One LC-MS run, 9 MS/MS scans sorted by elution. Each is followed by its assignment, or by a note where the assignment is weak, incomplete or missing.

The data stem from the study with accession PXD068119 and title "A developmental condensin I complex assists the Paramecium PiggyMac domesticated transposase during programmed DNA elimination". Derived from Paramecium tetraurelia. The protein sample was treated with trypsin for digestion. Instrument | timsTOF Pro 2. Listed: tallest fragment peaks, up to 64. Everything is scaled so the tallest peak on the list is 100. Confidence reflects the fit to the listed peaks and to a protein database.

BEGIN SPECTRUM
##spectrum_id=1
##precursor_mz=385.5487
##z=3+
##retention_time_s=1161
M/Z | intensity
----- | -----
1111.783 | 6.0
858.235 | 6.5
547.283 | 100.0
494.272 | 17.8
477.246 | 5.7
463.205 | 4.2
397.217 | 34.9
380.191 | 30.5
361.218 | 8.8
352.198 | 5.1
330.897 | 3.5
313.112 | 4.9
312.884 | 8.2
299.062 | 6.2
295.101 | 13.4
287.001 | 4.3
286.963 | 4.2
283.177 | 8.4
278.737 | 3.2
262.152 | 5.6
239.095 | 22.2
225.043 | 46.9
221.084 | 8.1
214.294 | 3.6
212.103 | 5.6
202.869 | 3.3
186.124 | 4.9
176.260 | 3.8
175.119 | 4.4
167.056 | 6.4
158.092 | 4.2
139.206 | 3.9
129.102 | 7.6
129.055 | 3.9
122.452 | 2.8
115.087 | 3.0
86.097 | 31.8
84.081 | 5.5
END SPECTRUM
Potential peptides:
#1 GKPNPLGEVSR via the M+1 peak: 99%
Modified residues: none
Measured neutral mass: 1153.624 Da (M+1 peak)
Order not fixed by the main ion series: G1-K2, G7-E8
Fragment ions: 84.081 [imm K-NH3], 86.097 [imm L/I], 158.092 [y1-NH3], 175.119 [y1], 186.124 [b2], 212.103 [internal PN], 262.152 [y2], 283.177 [b3], 361.218 [y3], 380.191 [b4-NH3], 397.217 [b4], 477.246 [b5-NH3], 494.272 [b5], 547.283 [y5]

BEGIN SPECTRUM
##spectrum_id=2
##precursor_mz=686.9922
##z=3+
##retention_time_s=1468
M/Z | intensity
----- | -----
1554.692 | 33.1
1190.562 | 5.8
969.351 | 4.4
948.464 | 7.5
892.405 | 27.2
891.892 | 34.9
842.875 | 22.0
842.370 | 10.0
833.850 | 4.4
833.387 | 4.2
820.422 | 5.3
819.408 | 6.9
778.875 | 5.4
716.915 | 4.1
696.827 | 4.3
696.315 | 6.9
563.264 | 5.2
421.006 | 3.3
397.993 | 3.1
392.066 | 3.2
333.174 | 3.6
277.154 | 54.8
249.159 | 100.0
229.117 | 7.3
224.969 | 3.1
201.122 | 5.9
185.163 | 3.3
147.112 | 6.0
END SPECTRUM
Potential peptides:
#1 YLVEYSNNEQKQETE[Carbamidomethyl]K: 70%
#2 another sequence or form: 30%
Measured neutral mass: 2057.955 Da
Fragment ions: 147.112 [y1], 201.122 [internal VE-CO], 229.117 [internal VE], 249.159 [a2], 277.154 [b2], 333.174 [y2], 563.264 [y4], 696.315 [y11++], 819.408 [y6], 833.850 [y13-NH3++], 842.370 [y13++], 891.892 [y14++], 948.464 [y15++], 1190.562 [y9], 1554.692 [y12]

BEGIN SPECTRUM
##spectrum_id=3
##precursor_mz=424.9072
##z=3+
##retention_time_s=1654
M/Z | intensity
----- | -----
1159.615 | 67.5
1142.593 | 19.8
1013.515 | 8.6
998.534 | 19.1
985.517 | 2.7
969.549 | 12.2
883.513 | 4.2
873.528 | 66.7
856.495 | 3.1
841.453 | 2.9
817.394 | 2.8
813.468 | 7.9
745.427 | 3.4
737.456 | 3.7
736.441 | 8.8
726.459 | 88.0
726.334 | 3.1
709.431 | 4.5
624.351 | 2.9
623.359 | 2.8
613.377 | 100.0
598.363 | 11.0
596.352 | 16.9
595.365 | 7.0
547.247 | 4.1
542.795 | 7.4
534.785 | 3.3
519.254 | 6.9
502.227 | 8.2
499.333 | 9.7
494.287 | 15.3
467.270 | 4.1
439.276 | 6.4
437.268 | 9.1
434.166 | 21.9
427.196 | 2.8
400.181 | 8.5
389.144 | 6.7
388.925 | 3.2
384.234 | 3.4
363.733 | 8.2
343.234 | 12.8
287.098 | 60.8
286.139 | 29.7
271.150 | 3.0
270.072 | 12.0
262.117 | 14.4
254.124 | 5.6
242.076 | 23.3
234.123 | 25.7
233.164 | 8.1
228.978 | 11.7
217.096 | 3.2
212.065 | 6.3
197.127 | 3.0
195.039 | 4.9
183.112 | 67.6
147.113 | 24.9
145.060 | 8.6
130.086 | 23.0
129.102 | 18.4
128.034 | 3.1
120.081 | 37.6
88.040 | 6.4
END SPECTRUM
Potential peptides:
#1 LD[Carbamidomethyl]NFINRPVK: 75%
#2 [Carbamidomethyl]-LDNFINRPVK: 15%
Protein match: Bifunctional ligase/repressor BirA (birA, P06709)
Residues: 268-277
Measured neutral mass: 1271.700 Da
Fragment ions, taking the likeliest candidate: 120.081 [imm F], 129.102 [y1-H2O], 130.086 [y1-NH3], 147.113 [y1], 197.127 [internal PV], 234.123 [internal NF-CO], 262.117 [internal NF], 271.150 [internal NR], 286.139 [b2], 287.098 [internal D[Carbamidomethyl]N], 343.234 [y3], 363.733 [y6++], 384.234 [internal INR], 400.181 [b3], 434.166 [internal D[Carbamidomethyl]NF], 437.268 [y7++], 467.270 [internal NRPV], 494.287 [y8++], 499.333 [y4], 519.254 [a4], 547.247 [b4], 596.352 [y5-NH3], 613.377 [y5], 709.431 [y6-NH3], 726.459 [y6], 856.495 [y7-NH3], 873.528 [y7], 1142.593 [y9-NH3], 1159.615 [y9]

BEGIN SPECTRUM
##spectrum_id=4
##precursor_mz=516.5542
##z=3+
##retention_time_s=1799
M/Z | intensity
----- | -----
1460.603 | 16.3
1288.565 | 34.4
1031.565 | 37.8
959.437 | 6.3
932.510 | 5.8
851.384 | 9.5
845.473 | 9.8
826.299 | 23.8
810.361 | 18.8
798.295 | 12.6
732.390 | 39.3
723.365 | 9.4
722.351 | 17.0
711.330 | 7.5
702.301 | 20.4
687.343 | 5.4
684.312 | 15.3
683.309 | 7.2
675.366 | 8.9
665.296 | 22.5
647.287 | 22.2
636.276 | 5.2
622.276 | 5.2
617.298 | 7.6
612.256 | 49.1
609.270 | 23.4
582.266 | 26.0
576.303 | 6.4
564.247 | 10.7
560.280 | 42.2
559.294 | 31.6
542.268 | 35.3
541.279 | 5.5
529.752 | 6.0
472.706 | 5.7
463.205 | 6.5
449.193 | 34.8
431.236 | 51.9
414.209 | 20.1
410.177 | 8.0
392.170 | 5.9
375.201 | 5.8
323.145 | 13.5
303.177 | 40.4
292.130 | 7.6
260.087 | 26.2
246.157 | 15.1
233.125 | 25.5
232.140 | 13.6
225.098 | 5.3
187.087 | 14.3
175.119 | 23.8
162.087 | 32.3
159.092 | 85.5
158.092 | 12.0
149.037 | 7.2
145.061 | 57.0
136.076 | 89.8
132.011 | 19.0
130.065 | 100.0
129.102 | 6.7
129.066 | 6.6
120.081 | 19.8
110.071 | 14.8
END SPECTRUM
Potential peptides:
#1 SGDAC[Carbamidomethyl]IAEYQQAGR and a sodium ion in place of a proton (+21.982 Da), position not fixed by the fragments: 90%
Protein match: Bifunctional ligase/repressor BirA (birA, P06709)
Residues: 103-116
Measured neutral mass: 1546.641 Da
Fragment ions: 136.076 [imm Y], 145.061 [b2], 158.092 [y1-NH3], 175.119 [y1], 232.140 [y2], 260.087 [b3], 303.177 [y3], 414.209 [y4-NH3], 431.236 [y4], 542.268 [y5-NH3], 559.294 [y5], 609.270 [y10++], 636.276 [y11-NH3++], 702.301 [y12++], 722.351 [y6], 826.299 [b8], 1288.565 [y11]

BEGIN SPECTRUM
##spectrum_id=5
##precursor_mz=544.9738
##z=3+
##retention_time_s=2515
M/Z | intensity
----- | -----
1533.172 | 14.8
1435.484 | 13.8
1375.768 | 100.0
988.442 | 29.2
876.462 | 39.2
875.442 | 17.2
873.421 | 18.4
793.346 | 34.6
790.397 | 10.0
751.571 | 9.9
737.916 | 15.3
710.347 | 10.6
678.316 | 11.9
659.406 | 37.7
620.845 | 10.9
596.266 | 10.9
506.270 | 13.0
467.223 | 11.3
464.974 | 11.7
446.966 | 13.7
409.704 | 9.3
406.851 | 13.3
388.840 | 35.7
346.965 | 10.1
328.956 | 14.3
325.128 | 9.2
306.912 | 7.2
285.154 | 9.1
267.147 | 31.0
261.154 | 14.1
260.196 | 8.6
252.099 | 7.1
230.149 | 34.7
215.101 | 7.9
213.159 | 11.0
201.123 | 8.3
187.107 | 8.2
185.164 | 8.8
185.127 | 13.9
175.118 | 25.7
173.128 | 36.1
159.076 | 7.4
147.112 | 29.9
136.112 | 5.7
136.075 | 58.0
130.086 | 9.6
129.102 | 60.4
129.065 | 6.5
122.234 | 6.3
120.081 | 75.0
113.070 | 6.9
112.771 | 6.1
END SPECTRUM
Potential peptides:
#1 [Carbamidomethyl]-TVSRPYGGVLSAGALK: 85%
#2 another sequence or form: 15%
Modified residues: carbamidomethylation on the N-terminus
Precursor error: +0.0 ppm
Measured neutral mass: 1631.900 Da
Order not fixed by the main ion series: S3-G8, L10-S11, A12-A14
Fragment ions: 129.102 [y1-H2O], 130.086 [y1-NH3], 136.075 [imm Y], 147.112 [y1], 159.076 [b1], 230.149 [y5++], 260.196 [y2], 659.406 [y7], 737.916 [y15++], 875.442 [b8], 1375.768 [y14]

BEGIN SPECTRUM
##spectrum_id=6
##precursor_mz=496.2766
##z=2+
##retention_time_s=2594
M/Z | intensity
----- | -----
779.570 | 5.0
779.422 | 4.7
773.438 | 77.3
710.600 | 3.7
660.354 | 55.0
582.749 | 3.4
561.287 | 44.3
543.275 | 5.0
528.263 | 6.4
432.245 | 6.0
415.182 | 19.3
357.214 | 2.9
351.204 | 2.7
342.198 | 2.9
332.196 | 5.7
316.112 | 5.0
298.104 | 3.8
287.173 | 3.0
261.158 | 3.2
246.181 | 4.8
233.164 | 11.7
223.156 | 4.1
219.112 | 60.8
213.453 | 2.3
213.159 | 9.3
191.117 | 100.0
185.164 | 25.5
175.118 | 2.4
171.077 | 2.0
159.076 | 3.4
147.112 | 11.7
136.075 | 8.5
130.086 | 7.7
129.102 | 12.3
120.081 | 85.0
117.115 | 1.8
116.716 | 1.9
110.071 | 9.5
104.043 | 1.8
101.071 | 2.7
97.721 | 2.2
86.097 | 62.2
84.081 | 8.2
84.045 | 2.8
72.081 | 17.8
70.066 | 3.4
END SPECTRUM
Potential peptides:
#1 AFLVEE[Carbamidomethyl]VK: 65%
#2 AFLVE[Carbamidomethyl]EVK: 10%
#3 another sequence or form: 25%
Measured neutral mass: 990.539 Da
Fragment ions, taking the likeliest candidate: 72.081 [imm V], 84.045 [imm E-H2O], 84.081 [imm K-NH3], 86.097 [imm L/I], 120.081 [imm F], 129.102 [y1-H2O], 130.086 [y1-NH3], 147.112 [y1], 185.164 [internal LV-CO], 191.117 [a2], 213.159 [internal LV], 219.112 [b2], 233.164 [internal FL-CO], 246.181 [y2], 261.158 [internal FL], 298.104 [internal EE[Carbamidomethyl]-H2O], 316.112 [internal EE[Carbamidomethyl]], 332.196 [b3], 415.182 [internal VEE[Carbamidomethyl]], 432.245 [y3], 528.263 [internal LVEE[Carbamidomethyl]], 543.275 [y4-H2O], 561.287 [y4], 660.354 [y5], 773.438 [y6]

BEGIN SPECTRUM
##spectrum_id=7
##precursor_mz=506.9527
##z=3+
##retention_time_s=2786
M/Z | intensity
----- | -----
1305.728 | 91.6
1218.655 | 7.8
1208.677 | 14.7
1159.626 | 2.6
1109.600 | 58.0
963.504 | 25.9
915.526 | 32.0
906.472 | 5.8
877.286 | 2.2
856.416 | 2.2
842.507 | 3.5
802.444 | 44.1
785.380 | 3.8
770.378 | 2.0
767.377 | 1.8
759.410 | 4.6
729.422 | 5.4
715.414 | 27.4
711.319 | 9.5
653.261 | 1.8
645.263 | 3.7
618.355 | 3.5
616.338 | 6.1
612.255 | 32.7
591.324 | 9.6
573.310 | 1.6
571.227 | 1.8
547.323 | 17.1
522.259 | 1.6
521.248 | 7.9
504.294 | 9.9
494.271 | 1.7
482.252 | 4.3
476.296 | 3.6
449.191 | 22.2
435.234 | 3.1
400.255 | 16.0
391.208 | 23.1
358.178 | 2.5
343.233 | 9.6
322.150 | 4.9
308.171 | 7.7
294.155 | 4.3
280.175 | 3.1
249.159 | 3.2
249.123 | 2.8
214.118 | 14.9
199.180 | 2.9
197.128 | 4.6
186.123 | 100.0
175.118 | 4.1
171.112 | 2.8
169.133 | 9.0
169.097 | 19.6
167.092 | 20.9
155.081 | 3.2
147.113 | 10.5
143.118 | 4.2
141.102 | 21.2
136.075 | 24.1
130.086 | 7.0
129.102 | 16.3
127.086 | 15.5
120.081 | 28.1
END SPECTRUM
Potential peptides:
#1 NVPVH[Carbamidomethyl]ISPAFGPVK: 90%
Modified residues: carbamidomethylation on H5
Precursor error: +0.5 ppm
Measured neutral mass: 1517.836 Da
Order not fixed by the main ion series: N1-V2, P12-V13
Fragment ions: 120.081 [imm F], 127.086 [internal GP-CO], 129.102 [y1-H2O], 130.086 [y1-NH3], 141.102 [internal PA-CO], 147.113 [y1], 155.081 [internal GP], 169.097 [internal PA], 169.133 [internal VP-CO], 186.123 [a2], 197.128 [internal VP], 214.118 [b2], 280.175 [internal H[Carbamidomethyl]I-CO], 294.155 [internal VH[Carbamidomethyl]], 308.171 [internal H[Carbamidomethyl]I], 343.233 [y3], 391.208 [internal PVH[Carbamidomethyl]], 400.255 [y4], 494.271 [internal VH[Carbamidomethyl]IS], 504.294 [internal PVH[Carbamidomethyl]I], 547.323 [y5], 591.324 [internal PVH[Carbamidomethyl]IS], 618.355 [y6], 715.414 [y7], 802.444 [y8], 915.526 [y9], 1109.600 [y10], 1208.677 [y11], 1305.728 [y12]

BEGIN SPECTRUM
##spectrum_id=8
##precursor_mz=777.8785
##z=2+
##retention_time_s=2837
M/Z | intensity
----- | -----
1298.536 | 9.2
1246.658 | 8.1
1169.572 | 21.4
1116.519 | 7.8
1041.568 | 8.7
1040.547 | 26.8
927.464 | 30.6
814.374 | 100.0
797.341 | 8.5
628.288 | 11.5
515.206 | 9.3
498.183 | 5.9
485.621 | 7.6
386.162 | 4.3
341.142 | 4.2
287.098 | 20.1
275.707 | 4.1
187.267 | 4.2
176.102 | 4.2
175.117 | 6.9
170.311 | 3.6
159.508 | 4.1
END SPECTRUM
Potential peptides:
#1 N[Deamidated]GNVEIIPNEQGNR: 70%
#2 NGN[Deamidated]VEIIPNEQGNR: 15%
Measured neutral mass: 1553.742 Da
Fragment ions, taking the likeliest candidate: 175.117 [y1], 287.098 [b3], 341.142 [internal PNE], 386.162 [b4], 498.183 [b5-NH3], 515.206 [b5], 628.288 [b6], 797.341 [y7-NH3], 814.374 [y7], 927.464 [y8], 1040.547 [y9], 1169.572 [y10]

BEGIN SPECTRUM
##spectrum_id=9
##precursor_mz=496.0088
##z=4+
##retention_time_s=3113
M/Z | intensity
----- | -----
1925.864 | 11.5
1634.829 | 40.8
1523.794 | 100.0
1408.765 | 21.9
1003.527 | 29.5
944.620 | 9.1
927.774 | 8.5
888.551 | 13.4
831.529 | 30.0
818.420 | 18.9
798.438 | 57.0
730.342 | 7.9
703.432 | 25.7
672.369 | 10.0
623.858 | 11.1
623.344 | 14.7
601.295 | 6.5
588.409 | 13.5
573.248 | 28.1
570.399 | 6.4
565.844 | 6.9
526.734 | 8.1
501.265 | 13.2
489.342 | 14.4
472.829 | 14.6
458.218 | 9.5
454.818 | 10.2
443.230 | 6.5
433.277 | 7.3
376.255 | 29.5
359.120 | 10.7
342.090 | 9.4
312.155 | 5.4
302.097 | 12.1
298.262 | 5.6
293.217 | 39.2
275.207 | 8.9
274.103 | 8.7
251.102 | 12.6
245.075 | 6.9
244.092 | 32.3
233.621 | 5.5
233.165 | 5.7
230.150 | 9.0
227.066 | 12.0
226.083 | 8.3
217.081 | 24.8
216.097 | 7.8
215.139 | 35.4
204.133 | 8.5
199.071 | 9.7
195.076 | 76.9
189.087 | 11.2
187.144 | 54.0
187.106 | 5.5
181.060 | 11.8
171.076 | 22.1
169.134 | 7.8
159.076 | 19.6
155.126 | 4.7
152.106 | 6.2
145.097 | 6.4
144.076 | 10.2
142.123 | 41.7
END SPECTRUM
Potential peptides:
#1 LTDQDYDE[Carbamidomethyl]IKDVLTKK: 65%
#2 LTDQDYD[Carbamidomethyl]EIKDVLTKK: 5%
#3 another sequence or form: 30%
Measured neutral mass: 1980.006 Da
Fragment ions, taking the likeliest candidate: 187.144 [a2], 215.139 [b2], 275.207 [y2], 312.155 [b3-H2O], 359.120 [internal DQD], 376.255 [y3], 458.218 [b4], 489.342 [y4], 565.844 [y9++], 570.399 [y5-H2O], 573.248 [b5], 588.409 [y5], 703.432 [y6], 831.529 [y7], 944.620 [y8], 1408.765 [y11], 1523.794 [y12], 1634.829 [y13-NH3]